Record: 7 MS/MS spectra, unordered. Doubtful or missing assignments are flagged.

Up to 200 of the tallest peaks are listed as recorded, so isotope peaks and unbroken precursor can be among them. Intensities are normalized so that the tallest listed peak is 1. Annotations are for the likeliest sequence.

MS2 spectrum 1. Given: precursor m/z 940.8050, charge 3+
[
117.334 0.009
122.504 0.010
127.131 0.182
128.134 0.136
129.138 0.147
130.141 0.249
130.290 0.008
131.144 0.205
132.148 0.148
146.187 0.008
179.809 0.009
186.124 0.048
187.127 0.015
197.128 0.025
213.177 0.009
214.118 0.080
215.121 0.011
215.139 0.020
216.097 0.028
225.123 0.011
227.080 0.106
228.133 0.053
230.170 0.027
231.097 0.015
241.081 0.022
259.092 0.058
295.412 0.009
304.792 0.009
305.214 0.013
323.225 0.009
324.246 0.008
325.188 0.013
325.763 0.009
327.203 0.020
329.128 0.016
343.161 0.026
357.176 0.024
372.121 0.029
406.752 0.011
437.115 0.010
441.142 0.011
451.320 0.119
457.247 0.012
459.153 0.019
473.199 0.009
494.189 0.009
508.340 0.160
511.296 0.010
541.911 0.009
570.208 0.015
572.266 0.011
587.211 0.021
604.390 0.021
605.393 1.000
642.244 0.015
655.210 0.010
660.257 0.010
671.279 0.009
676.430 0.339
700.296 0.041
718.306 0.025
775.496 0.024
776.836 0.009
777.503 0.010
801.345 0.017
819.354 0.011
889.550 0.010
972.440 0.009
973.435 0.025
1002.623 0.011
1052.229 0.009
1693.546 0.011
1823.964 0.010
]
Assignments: 451.320 [y1+ +K(+304.21)], 508.340 [y2+ +G], 605.393 [y3+ +P], 676.430 [y4+ +A], 775.496 [y5+ +V], 1002.623 [y7+ +IN], 259.092 [b2+ +EE], 718.306 [b6+], 819.354 [b7+ +T], 241.081 [b2-H2O+], 372.121 [b3-H2O+], 459.153 [b4-H2O+], 587.211 [b5-H2O+], 700.296 [b6-H2O+], 801.345 [b7-H2O+], 231.097 [a2+], 186.124 [VN-CO internal], 197.128 [LT-H2O internal], 214.118 [VN internal], 215.139 [LT internal], 216.097 [SQ internal], 228.133 [IN internal], 325.188 [VAPG internal], 327.203 [INV internal], 343.161 [NVE internal], 357.176 [EIN internal], 305.214 [intact tag], 127.131 [tag reporter], 128.134 [tag reporter], 129.138 [tag reporter], 130.141 [tag reporter], 131.144 [tag reporter], 132.148 [tag reporter], 187.127 [VN-CO internal iso1], 215.121 [VN internal iso1]
First choice: EEMSQLTGQNSGDVNVEINVAPGK(+304.21)
Posterior probability: 0.90
Share of listed intensity explained: 87% | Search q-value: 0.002 | From protein: Keratin, type I cytoskeletal 9 (KRT9, P35527) | Order not fixed by the main ion series: M3-L6, G8-E17, I18-N19

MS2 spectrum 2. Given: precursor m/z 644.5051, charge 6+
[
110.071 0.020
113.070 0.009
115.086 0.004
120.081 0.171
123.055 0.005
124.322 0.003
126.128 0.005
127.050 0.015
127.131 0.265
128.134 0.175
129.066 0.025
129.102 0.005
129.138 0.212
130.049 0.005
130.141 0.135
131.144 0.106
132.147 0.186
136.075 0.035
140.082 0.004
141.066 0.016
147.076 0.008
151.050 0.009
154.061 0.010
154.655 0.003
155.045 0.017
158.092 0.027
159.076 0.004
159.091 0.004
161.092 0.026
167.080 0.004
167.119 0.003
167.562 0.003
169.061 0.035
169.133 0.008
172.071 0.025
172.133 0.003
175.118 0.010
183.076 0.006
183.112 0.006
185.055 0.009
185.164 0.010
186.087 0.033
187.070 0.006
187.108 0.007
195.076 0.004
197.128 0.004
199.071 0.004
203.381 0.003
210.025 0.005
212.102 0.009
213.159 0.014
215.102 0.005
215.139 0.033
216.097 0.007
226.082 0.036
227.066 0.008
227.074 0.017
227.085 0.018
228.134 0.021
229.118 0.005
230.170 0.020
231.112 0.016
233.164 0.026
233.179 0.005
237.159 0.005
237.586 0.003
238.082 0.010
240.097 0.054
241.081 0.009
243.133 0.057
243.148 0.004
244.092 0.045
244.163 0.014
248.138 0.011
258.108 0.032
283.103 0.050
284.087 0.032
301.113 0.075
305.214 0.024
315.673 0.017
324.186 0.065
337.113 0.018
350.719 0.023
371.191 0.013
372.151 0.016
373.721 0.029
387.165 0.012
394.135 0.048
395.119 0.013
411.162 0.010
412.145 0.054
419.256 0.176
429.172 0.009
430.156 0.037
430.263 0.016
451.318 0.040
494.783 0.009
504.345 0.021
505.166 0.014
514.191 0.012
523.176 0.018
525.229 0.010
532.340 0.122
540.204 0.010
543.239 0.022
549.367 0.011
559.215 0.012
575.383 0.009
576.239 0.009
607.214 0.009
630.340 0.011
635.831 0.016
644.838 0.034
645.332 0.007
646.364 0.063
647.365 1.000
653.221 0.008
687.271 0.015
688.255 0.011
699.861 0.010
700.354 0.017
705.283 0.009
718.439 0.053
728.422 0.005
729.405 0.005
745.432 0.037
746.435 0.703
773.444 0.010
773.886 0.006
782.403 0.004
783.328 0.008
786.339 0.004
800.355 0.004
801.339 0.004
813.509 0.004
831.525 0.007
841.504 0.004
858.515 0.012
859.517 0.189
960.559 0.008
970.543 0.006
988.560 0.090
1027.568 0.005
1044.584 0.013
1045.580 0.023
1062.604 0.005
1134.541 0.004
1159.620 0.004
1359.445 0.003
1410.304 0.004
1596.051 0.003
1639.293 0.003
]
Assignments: 451.318 [y1+ +K(+304.21)], 729.405 [y3+ +DY], 532.340 [b2+ +(+304.21)-QV], 647.365 [b3+ +D], 746.435 [b4+ +V], 859.517 [b5+ +L], 960.559 [b6+ +T], 630.340 [b3-NH3+], 728.422 [b4-H2O+], 841.504 [b5-H2O+], 504.345 [a2+], 718.439 [a4+], 831.525 [a5+], 185.164 [VL-CO internal], 187.108 [VD-CO internal], 197.128 [LT-H2O internal], 213.159 [VL internal], 215.102 [VD internal], 215.139 [LT internal], 216.097 [TN internal], 226.082 [NE-H2O internal], 229.118 [DI internal], 240.097 [EQ-H2O internal], 243.133 [EI internal], 244.092 [NE internal], 258.108 [EQ internal], 371.191 [EQL internal], 372.151 [NEQ internal], 136.075 [immonium Y], 305.214 [intact tag], 126.128 [tag reporter], 127.131 [tag reporter], 128.134 [tag reporter], 129.138 [tag reporter], 130.141 [tag reporter], 131.144 [tag reporter], 132.147 [tag reporter]
First choice: (+304.21)-QVDVLTNEQLRQN(+0.98)SEIRSMQDIVEDYK(+304.21) via the M+2 peak
Posterior probability: 0.20
Not ruled out: (+304.21)-QVDVLTN(+0.98)EQLRQNSEIRSMQDIVEDYK(+304.21) via the M+2 peak (prob. 0.15); (+304.21)-QVDVLTNEQLRQNSEIRSMQDIVEDYK(+304.21) via the M+3 peak (prob. 0.10); (+304.21)-QVDVLTNEQ(+0.98)LRQNSEIRSMQDIVEDYK(+304.21) via the M+2 peak (prob. 0.05); something else (prob. 0.50)
Deamidation and a 13C precursor both add about 1 Da.

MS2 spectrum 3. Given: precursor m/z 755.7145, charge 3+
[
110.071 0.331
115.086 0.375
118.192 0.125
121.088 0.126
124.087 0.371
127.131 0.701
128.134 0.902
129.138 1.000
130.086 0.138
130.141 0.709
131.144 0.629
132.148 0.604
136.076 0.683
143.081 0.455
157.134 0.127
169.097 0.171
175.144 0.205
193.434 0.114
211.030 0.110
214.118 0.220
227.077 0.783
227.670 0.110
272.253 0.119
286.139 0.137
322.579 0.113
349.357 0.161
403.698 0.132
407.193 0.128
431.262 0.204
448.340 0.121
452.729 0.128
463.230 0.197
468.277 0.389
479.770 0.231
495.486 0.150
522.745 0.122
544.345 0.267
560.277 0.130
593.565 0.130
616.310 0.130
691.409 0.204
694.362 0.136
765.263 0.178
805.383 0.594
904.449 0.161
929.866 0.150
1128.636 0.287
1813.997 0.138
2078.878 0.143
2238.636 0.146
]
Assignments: 805.383 [y7+], 904.449 [b5+], 127.131 [tag reporter], 128.134 [tag reporter], 129.138 [tag reporter], 130.141 [tag reporter], 131.144 [tag reporter], 132.148 [tag reporter]
First choice: (+304.21)-DPVQC(+57.02)SRDVVIC(+57.02)PDTSL
Posterior probability: 0.60
Not ruled out: (+304.21)-RHMEFQRPRC(+57.02)VEC(+57.02)R (prob. 0.15); something else (prob. 0.25)
The evidence is split between these peptides.

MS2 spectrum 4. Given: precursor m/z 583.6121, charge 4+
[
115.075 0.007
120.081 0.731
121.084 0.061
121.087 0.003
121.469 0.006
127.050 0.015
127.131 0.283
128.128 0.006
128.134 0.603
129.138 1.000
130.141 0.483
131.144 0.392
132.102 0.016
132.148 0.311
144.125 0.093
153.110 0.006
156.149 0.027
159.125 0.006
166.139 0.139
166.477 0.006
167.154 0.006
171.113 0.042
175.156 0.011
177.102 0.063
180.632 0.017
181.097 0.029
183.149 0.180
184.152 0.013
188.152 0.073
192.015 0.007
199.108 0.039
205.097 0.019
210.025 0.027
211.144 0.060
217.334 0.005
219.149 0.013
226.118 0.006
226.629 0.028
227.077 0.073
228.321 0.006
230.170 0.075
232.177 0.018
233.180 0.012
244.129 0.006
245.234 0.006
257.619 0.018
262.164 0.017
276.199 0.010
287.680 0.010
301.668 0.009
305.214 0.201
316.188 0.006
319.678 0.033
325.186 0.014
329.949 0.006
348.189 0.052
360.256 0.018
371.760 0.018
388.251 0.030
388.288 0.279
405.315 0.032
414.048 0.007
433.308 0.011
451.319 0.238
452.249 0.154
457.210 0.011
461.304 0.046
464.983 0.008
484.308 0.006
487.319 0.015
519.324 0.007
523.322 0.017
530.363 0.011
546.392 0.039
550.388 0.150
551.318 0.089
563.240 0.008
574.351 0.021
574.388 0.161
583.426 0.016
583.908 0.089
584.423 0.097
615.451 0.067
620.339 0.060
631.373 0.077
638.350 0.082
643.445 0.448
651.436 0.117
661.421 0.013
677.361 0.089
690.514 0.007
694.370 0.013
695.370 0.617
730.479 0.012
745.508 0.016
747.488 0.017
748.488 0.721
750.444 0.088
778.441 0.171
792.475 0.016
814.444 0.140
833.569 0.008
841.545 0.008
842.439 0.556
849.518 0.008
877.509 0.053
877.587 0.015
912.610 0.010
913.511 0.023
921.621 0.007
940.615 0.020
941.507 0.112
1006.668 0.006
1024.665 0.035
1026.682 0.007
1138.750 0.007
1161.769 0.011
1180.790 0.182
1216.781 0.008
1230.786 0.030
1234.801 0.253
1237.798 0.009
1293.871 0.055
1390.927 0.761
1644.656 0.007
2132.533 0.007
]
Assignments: 451.319 [y1+ +K(+304.21)], 550.388 [y2+ +V], 651.436 [y3+ +T], 748.488 [y4+ +P], 1180.790 [y5+ +K(+304.21)], 1293.871 [y6+ +L], 1390.927 [y7+ +P], 452.249 [b1+ +(+304.21)-M(+15.99)], 551.318 [b2+ +V], 638.350 [b3+ +S], 695.370 [b4+ +G], 842.439 [b5+ +F], 941.507 [b6+ +V], 792.475 [b9++ +PLK(+304.21)], 433.308 [y1-H2O+], 730.479 [y4-H2O+], 487.319 [b2-CH4SO+], 574.351 [b3-CH4SO+], 620.339 [b3-H2O+], 631.373 [b4-CH4SO+], 677.361 [b4-H2O+], 778.441 [b5-CH4SO+], 877.509 [b6-CH4SO+], 523.322 [a2+], 814.444 [a5+], 913.511 [a6+], 171.113 [PT-CO internal], 177.102 [GF-CO internal], 181.097 [PT-H2O internal], 183.149 [PL-CO internal], 199.108 [PT internal], 205.097 [GF internal], 211.144 [PL internal], 226.118 [VSG-H2O internal], 244.129 [VSG internal], 530.363 [K(+304.21)P internal], 546.392 [LK(+304.21) internal], 643.445 [PLK(+304.21) internal], 841.545 [PLK(+304.21)PT internal], 940.615 [PLK(+304.21)PTV internal], 120.081 [immonium F], 305.214 [intact tag], 127.131 [tag reporter], 128.128 [tag reporter], 128.134 [tag reporter], 129.138 [tag reporter], 130.141 [tag reporter], 131.144 [tag reporter], 132.148 [tag reporter], 121.084 [immonium F iso1], 184.152 [PL-CO internal iso1]
First choice: (+304.21)-M(+15.99)VSGFVPLK(+304.21)PTVK(+304.21)
Posterior probability: 0.75
Not ruled out: something else (prob. 0.25)

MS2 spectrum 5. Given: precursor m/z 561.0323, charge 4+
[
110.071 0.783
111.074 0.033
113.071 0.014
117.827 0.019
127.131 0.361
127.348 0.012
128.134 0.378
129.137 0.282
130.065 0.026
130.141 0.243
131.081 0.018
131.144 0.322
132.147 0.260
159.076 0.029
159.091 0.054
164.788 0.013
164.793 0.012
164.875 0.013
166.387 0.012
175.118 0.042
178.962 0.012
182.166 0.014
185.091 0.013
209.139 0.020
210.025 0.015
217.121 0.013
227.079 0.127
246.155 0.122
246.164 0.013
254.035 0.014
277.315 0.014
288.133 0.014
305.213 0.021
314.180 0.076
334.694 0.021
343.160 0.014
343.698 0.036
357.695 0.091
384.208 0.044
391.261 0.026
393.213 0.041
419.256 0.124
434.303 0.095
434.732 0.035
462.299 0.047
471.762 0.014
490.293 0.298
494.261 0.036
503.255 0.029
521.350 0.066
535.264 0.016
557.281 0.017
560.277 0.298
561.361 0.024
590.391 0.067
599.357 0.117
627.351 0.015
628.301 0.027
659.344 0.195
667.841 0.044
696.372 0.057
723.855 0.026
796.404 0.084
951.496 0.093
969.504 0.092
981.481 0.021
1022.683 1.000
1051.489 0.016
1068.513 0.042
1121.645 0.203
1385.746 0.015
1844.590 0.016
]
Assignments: 175.118 [y1+ +R], 246.155 [y2+ +A], 503.255 [y5+ +GAE], 659.344 [y7+ +VG], 796.404 [y8+ +H], 981.481 [y10+ +GQ], 1068.513 [y11+ +S], 419.256 [b1+ +(+304.21)-N], 490.293 [b2+ +A], 627.351 [b3+ +H], 314.180 [b3++], 357.695 [b4++ +S], 393.213 [b5++ +A], 494.261 [b7++ +TT], 1051.489 [y11-NH3+], 696.372 [b4-H2O+], 384.208 [b5-H2O++], 434.732 [b6-H2O++], 969.504 [b7-H2O+], 391.261 [a1+], 462.299 [a2+], 599.357 [a3+], 131.081 [SA-CO internal], 159.076 [SA internal], 288.133 [TW internal], 110.071 [immonium H], 159.091 [immonium W], 305.213 [intact tag], 127.131 [tag reporter], 128.134 [tag reporter], 129.137 [tag reporter], 130.141 [tag reporter], 131.144 [tag reporter], 132.147 [tag reporter], 111.074 [immonium H iso1]
First choice: (+304.21)-NAHSATTWSGQHVGGAEAR
Posterior probability: 0.75
Not ruled out: something else (prob. 0.25)

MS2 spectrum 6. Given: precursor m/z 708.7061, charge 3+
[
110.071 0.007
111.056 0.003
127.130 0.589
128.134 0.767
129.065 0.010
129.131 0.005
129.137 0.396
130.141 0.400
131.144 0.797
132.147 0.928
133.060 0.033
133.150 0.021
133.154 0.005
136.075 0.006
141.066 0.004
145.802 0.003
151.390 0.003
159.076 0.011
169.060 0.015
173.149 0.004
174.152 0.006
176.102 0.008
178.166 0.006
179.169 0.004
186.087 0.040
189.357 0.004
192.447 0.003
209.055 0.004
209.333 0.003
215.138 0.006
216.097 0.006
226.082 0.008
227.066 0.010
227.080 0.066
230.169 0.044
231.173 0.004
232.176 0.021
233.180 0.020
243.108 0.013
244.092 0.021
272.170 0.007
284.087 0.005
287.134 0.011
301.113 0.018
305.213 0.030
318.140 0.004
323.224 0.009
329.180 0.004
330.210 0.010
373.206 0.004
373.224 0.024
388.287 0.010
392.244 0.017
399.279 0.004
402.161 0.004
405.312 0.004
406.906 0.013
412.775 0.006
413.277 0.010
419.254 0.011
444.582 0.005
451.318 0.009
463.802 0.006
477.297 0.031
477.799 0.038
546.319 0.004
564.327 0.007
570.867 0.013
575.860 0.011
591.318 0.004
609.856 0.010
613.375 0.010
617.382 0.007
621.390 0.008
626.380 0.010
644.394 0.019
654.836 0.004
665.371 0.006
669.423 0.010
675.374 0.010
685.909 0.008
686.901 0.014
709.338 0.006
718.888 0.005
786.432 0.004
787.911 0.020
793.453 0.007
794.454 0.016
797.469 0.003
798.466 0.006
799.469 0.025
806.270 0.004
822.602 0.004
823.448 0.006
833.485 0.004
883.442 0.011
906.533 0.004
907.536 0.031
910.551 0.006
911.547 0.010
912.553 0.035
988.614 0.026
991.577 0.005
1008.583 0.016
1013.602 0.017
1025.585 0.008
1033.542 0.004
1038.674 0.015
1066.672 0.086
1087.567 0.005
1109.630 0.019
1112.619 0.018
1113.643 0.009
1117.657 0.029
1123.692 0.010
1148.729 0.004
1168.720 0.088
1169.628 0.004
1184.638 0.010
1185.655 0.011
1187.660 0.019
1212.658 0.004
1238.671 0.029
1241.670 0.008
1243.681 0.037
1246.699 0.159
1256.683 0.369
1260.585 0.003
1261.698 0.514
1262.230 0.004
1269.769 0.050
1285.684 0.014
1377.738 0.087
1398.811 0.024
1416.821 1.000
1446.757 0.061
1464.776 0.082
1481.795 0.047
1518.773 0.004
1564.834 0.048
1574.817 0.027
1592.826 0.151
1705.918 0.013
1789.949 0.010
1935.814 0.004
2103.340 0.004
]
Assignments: 318.140 [y3+ +GQN], 419.254 [b1+ +(+304.21)-N], 988.614 [b3+ +HK(+304.21)], 1117.657 [b4+ +E], 1246.699 [b5+ +E], 1377.738 [b6+ +M], 1464.776 [b7+ +S], 1592.826 [b8+ +Q], 1705.918 [b9+ +L], 243.108 [y2-H2O+], 244.092 [y2-NH3+], 301.113 [y3-NH3+], 402.161 [y4-NH3+], 1446.757 [b7-H2O+], 1574.817 [b8-H2O+], 787.911 [b8-H2O++], 1564.834 [a8+], 110.071 [immonium H], 305.213 [intact tag], 127.130 [tag reporter], 128.134 [tag reporter], 129.131 [tag reporter], 129.137 [tag reporter], 130.141 [tag reporter], 131.144 [tag reporter], 132.147 [tag reporter], 133.150 [tag reporter], 133.154 [tag reporter]
First choice: (+304.21)-NHK(+304.21)EEMSQLTGQN
Posterior probability: 0.99
Share of listed intensity explained: 58% | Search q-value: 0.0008 | From protein: Keratin, type I cytoskeletal 9 (KRT9, P35527) | Peptide ends: one end was not made by the enzyme | Order not fixed by the main ion series: H2-K3, G11-N13

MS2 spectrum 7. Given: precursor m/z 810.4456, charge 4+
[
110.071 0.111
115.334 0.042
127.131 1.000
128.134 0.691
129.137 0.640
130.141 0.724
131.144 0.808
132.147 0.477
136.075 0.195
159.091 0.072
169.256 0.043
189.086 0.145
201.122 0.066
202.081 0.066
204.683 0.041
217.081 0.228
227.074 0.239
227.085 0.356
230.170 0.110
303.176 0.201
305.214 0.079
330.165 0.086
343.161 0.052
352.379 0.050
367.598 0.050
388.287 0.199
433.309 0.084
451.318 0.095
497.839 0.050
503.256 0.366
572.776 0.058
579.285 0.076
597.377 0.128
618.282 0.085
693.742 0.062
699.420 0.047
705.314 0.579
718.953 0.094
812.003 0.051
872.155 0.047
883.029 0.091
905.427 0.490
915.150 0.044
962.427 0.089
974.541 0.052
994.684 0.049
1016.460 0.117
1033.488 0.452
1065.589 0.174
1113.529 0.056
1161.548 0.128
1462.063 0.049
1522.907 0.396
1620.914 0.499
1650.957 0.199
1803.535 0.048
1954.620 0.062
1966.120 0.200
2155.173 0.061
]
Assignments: 303.176 [y2+ +QR], 503.256 [y4+ +AE], 618.282 [y5+ +D], 705.314 [y6+ +S], 905.427 [y8+ +SI], 1033.488 [y9+ +Q], 1161.548 [y10+ +Q], 217.081 [b2+ +SE], 330.165 [b3+ +I], 1522.907 [b8+], 1650.957 [b9+ +Q], 1016.460 [y9-NH3+], 974.541 [b12-NH3++], 189.086 [a2+], 201.122 [IS internal], 202.081 [SN internal], 343.161 [IDN internal], 305.214 [intact tag], 127.131 [tag reporter], 128.134 [tag reporter], 129.137 [tag reporter], 130.141 [tag reporter], 131.144 [tag reporter], 132.147 [tag reporter]
First choice: SEIDNVK(+304.21)K(+304.21)QISNLQQSISDAEQR
Posterior probability: 0.99
Share of listed intensity explained: 69% | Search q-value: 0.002 | From protein: Keratin, type II cytoskeletal 1 (KRT1, P04264) | Order not fixed by the main ion series: S1-E2, D4-K8, I10-L13, S16-I17, A20-E21, Q22-R23

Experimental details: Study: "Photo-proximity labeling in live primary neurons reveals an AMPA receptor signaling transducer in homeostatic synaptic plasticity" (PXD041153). In terms of species, the sample is from Rattus norvegicus. Photo-proximity labeling with antibody-conjugated flavin photocatalysts was used in live primary rat neurons to biotinylate and recover proteins near the GluA1 subunit of AMPA receptors. Enriched proteins were quantified by TMT multiplexed proteomics to find interactors, leading to a calcium sensor involved in homeostatic plasticity. Antibody-directed photo-proximity biotinylation in live neurons, streptavidin enrichment, digestion, TMT labelling and fractionation; nanoLC C18 120 min gradient on Orbitrap Exploris 480 with FAIMS (-50/-57/-64 V), positive DDA, HCD. Digestion protease: trypsin. Acquired on Orbitrap Exploris 480. The peak lists were processed by MaxQuant, which moves fragments of known charge to their 1+ m/z.